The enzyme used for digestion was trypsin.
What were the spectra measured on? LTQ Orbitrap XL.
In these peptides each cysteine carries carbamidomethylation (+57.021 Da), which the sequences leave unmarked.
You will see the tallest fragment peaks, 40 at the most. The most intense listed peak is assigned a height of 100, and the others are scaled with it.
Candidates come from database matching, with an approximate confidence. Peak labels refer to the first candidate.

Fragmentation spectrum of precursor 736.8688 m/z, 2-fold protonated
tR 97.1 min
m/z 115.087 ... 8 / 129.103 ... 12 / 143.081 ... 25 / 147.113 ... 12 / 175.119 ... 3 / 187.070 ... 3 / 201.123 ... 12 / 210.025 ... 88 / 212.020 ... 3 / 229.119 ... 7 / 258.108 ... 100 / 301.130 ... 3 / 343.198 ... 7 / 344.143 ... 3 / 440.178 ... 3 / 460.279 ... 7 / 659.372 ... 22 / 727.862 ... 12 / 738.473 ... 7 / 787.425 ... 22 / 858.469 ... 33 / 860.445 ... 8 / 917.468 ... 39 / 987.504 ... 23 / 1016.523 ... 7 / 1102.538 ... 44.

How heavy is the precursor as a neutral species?
It is 1471.723 Da, since (m/z − 1.00728) × 2 gives that value.

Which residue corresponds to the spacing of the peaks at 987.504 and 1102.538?
The step is 115.034; aspartate (D) has residue mass 115.027 and matches it.

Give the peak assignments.
147.113: y1+ +K | 460.279: y4+ +EAL | 659.372: y6+ +AQ | 787.425: y7+ +Q | 858.469: y8+ +A | 987.504: y9+ +E | 1102.538: y10+ +D | 143.081: b2+ +AA | 258.108: b3+ +D | 129.103: y1-H2O+ | 115.087: a2+ | 727.862: precursor-H2O++ | 187.070: int. AD | 201.123: int. DL-CO | 229.119: int. DL | 344.143: int. DLD

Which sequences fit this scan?
AADLDEAQAQEALK
P(correct): 0.90
Next best: none

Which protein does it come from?
ATP synthase epsilon chain (atpC, Q88BX5), residues 87 to 100.

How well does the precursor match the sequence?
Theoretical m/z 736.8650; mass error +5.2 ppm.

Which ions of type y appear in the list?
y1, y4, y6, y7, y8, y9 and y10.